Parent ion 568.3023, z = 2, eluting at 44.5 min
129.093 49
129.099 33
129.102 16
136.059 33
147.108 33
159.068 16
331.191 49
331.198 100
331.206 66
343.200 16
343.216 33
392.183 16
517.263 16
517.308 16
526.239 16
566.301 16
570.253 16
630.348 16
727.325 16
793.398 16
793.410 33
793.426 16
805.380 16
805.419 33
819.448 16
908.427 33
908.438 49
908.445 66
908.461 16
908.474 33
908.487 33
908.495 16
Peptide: VKDYLADPSK (99%)
Modifications: none
Calculated monoisotopic mass: 1134.5921 Da
Precursor mass error: -1.8 ppm
Share of listed intensity explained: 31%
Order not shown by the fragments: V1-K2, A6-D7, P8-K10
Interpreted peaks:
- y3, 331.198
- y8, 908.438
- y7, 793.410
- b7, 805.419
- y1-H2O, 129.102
- b3, 343.200
- internal DYL, 392.183
- y5, 517.263
- y6, 630.348

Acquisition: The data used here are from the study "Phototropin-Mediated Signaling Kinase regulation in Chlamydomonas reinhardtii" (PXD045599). Sample from Chlamydomonas reinhardtii. The enzyme used for digestion was trypsin. Run on TripleTOF 5600.